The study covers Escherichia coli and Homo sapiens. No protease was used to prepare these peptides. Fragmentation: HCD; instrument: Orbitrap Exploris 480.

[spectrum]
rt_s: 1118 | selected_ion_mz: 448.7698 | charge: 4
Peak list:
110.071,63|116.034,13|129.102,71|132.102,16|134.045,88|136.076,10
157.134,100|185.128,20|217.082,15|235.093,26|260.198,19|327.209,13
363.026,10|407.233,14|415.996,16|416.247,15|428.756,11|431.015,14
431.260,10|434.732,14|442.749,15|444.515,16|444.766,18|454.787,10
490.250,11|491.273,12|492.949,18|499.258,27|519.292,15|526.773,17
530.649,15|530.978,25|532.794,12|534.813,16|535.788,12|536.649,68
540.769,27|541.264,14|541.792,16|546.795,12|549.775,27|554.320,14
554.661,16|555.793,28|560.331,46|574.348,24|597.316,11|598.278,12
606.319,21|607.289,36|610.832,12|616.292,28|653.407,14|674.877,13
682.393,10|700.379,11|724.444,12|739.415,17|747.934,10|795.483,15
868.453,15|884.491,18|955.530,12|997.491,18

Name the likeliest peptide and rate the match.
#1 ALKRAQSELAAHQKKI | near certain

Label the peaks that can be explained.
132.102  y1 +I
260.198  y2 +K
653.407  y5 +HQK
327.209  y5^2
724.444  y6 +A
795.483  y7 +A
454.787  y8^2 +L
536.649  y14^3
574.348  y15^3 +L
185.128  b2 +AL
884.491  b8
442.749  b8^2
534.813  b10^2 +LA
554.320  b15^3
157.134  a2
444.515  p-17^4
110.071  H immonium
444.766  p-17^4+i